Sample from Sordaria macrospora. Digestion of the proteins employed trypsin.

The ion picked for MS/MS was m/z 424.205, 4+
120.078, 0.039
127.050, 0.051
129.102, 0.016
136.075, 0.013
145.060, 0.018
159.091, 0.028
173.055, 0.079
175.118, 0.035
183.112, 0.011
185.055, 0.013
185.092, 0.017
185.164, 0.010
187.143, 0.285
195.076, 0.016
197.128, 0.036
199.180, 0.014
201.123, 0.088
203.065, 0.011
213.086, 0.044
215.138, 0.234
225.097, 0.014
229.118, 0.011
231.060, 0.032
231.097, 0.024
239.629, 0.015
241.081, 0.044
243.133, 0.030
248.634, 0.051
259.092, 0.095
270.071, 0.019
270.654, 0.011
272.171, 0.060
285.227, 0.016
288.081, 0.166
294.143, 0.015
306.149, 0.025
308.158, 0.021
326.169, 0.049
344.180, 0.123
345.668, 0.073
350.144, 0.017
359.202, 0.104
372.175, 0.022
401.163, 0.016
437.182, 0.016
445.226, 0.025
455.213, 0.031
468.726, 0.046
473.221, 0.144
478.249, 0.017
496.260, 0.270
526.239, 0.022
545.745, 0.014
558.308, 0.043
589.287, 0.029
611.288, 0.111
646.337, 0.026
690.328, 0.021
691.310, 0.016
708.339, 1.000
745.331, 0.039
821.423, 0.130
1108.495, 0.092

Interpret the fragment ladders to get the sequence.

The precursor ion at m/z 424.205 carries charge 4+, so its neutral mass is 1692.791 Da.

y ions, from the C-terminus, starting at water plus a proton (19.018):
y1 175.118: +156.100 = R
y2 272.171: +97.053 = P
y3 359.202: +87.031 = S
y4 496.260: +137.058 = H
y5 611.288: +115.028 = D
y6 708.339: +97.051 = P
y7 821.423: +113.084 = L/I
y 1108.495: +287.072 = an unassigned stretch
Last y ion to whole peptide (MH+): 585.30 = an unassigned stretch

The b-ion series, read from the N-terminus, with a start of 1.007 (one proton):
b2 215.138: +214.131 = a gap, perhaps L/I + T
b3 344.180: +129.042 = E
b4 473.221: +129.041 = E

Joining the ladders at b 473.221 and y 1108.495: 113.09 = L/I

Sequence with mass gaps: <gap 214.131>EEL<gap 287.072>LPDHSPR. L stands for leucine or isoleucine, which have the same mass.

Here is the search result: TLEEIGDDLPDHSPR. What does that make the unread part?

Gap 214.131 -> TL (214.132)
Gap 287.072 -> GDD (287.075)
Total: 1692.795 Da calculated, 1692.791 Da from the precursor.

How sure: secure, 99%
Peak labels: GD-CO internal at 145.060; GD internal at 173.055; y(1) at 175.118; SP internal at 185.092; a(2) at 187.143; b(2)-H2O at 197.128; DL-CO internal at 201.123; DD-CO internal at 203.065; PD internal at 213.086; b(2) at 215.138; HS internal at 225.097; DL internal at 229.118; DD internal at 231.060; EE-CO internal at 231.097; y(4)-H2O²⁺ at 239.629; EE-H2O internal at 241.081; LE internal at 243.133; y(4)²⁺ at 248.634; EE internal at 259.092; y(2) at 272.171; GDD internal at 288.081; y(5)²⁺ at 306.149; b(3)-H2O at 326.169; b(3) at 344.180; y(6)-H2O²⁺ at 345.668; PDH internal at 350.144; y(3) at 359.202; LEE internal at 372.175; IGDD internal at 401.163; a(4) at 445.226; b(4)-H2O at 455.213; y(8)²⁺ at 468.726; b(4) at 473.221; y(4)-H2O at 478.249; y(4) at 496.260; y(9)²⁺ at 526.239; y(10)-H2O²⁺ at 545.745; y(5) at 611.288; y(6)-H2O at 690.328; y(6)-NH3 at 691.310; y(6) at 708.339; y(7) at 821.423; y(10) at 1108.495